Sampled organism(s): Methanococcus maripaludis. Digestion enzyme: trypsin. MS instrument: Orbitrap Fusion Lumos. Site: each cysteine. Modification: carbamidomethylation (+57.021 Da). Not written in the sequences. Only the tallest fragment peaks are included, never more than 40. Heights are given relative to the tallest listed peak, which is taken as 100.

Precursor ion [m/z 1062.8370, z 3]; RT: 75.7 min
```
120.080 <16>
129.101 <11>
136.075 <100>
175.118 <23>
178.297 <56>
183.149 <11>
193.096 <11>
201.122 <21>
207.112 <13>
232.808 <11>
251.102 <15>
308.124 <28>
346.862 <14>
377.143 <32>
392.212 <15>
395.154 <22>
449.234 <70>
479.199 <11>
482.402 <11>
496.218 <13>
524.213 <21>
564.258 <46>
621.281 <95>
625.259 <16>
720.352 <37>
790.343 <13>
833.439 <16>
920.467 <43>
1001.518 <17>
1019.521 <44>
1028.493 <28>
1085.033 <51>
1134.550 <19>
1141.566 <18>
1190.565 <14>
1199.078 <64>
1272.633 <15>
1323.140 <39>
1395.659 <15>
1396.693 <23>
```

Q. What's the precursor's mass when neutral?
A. Subtract 1.00728 from the m/z and multiply the result by 3: 3185.489 Da.

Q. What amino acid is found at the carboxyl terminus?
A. Lysine (K).

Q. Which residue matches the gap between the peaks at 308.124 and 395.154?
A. gap=87.030; residue=serine (S); residue mass=87.032

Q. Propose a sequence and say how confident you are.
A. SGYSFTFDIIGTSTADKNFDVSLVGN(deam)GGTSK
Match probability: 98%
Also possible: nothing close

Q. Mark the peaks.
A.
120.08,Imm-F
129.10,y1-H2O
136.08,Imm-Y
201.12,internal-SL
251.10,internal-YS
308.12,b3
377.14,b4-H2O
392.21,y4
395.15,b4
449.23,y5
524.21,b5-H2O
564.26,y6
621.28,y7
625.26,b6-H2O
720.35,y8
790.34,b7
833.44,y9
920.47,y10
1001.52,y11-H2O
1019.52,y11
1028.49,y21++
1085.03,y22++
1134.55,y12
1141.57,y23++
1190.57,y24-NH3++
1199.08,y24++
1272.63,y25++
1323.14,y26++
1395.66,y14
1396.69,y27++

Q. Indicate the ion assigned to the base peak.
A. The ion at m/z 136.075 is Imm-Y, corresponding to the immonium ion of tyrosine.

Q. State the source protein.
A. Methanogen extracellular protein (TIGR04279 family) (HNP92_001025, A0A7J9S5Y7), residues 546 to 576.